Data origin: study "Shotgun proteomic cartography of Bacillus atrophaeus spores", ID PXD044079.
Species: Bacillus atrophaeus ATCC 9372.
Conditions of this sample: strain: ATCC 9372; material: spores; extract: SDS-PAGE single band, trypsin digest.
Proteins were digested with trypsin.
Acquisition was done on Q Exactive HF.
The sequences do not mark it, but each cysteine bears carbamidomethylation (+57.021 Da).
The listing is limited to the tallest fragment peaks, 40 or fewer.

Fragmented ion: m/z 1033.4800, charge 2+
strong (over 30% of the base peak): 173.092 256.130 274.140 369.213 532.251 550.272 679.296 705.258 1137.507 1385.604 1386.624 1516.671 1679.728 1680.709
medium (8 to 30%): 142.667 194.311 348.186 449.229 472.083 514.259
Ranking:
- TATIYM(ox)TFENSKEWNSK (prob. 0.65)
- TATIYMTFENSKEW(ox)NSK (prob. 0.25)
Localization is not certain.
From protein: Spore coat protein GerQ (BATR1942_16855, A0ABM5M289); Location: 112-128; Taxon: Bacillus atrophaeus
Peak labels, assuming the first: 348.186 = y3+; 1516.671 = y12+; 1679.728 = y13+; 173.092 = b2+; 274.140 = b3+; 256.130 = b3-H2O+; 369.213 = b4-H2O+; 1386.624 = b12-NH3+